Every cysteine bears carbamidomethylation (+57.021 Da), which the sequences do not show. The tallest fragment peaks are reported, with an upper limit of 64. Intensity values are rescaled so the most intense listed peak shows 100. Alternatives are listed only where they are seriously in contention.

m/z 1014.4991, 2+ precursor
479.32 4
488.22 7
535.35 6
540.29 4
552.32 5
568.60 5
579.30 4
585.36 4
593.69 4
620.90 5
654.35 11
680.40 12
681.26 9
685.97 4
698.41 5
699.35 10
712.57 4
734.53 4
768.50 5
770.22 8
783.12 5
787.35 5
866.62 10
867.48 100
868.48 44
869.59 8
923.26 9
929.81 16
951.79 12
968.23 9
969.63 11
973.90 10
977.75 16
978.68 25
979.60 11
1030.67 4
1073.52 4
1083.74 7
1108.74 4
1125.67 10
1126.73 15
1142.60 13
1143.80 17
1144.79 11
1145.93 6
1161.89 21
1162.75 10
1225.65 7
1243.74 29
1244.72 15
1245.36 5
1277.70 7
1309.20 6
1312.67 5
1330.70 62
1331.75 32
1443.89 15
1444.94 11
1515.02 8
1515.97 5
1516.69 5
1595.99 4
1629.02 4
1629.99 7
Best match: LASQNALSTQFPAFCSSAK, 99%
Modifications: only the fixed ones; Molecular formula: C88H138N24O29S; Calculated mass: 2026.9782 Da; Intensity explained: 57%; Bonds covered: 9 of 18; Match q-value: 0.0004; Neutral mass: 2026.984 Da
Ion assignments: 867.48 y8 | 1330.70 y12 | 868.48 y8 isotope | 1331.75 y12 isotope | 1243.74 y11 | 1143.80 b11-H2O | 1244.72 y11 isotope | 1443.89 y13 | 1142.60 y10 | 680.40 b7-H2O | 1444.94 y13 isotope | 1144.79 b11-H2O isotope | 1125.67 y10-NH3 | 699.35 y6 | 1515.02 y14 | 1225.65 y11-H2O | 535.35 y5-NH3 | 552.32 y5 | 768.50 b8-NH3 | 698.41 b7 | 1515.97 y14 isotope | 1629.02 y15 | 585.36 b6

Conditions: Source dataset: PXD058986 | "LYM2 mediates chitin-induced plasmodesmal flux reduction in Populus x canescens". The sample is from Populus tremula x Populus alba. Recorded for this sample: strain: INRA 717-1B4; material: leaf; extract: chitin bead affinity pull-down, SDS-PAGE gel slice in-gel tryptic digest. Digested with trypsin. Acquired on LTQ Orbitrap Velos. Low-resolution MS/MS; allow 0.5 m/z on fragment masses.